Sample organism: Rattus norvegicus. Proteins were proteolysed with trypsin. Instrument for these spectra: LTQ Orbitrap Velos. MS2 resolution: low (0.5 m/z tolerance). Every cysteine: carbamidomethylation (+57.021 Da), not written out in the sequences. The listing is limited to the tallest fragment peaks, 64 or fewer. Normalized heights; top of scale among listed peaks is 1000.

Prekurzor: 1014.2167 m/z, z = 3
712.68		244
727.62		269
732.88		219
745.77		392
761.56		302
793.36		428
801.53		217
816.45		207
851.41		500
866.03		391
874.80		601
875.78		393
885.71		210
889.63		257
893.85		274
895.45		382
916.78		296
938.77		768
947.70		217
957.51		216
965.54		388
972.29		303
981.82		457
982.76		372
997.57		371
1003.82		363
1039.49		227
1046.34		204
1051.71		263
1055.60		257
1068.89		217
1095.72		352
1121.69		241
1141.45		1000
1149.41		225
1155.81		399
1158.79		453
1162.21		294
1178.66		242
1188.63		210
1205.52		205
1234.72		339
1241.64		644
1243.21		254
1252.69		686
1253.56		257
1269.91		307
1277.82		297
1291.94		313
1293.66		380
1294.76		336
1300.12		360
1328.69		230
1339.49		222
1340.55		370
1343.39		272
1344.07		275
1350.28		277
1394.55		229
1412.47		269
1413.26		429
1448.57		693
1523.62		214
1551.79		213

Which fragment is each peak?
* 1252.69 = y12
* 1551.79 = y15
* 874.80 = y17^2+
* 1039.49 = y20^2+
* 1141.45 = y22^2+
* 1205.52 = y23^2+
* 1269.91 = y24^2+
* 1343.39 = y25^2+
* 938.77 = y26^3+
* 1178.66 = b10
* 1293.66 = b11
* 745.77 = b13^2+
* 851.41 = b15^2+
* 895.45 = b16^2+
* 1055.60 = b19^2+
* 1241.64 = b23^2+
* 1412.47 = b26^2+
* 1155.81 = b21^2+ or y11
* 1253.56 = y12 iso1
* 1294.76 = b11 iso1

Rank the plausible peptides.
  VKKFEQGFITDPVVLSPSHTVGDVLEAK | confident

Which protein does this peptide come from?
Inosine-5'-monophosphate dehydrogenase 1 (Impdh1, D3ZLZ7), residues 107 to 134.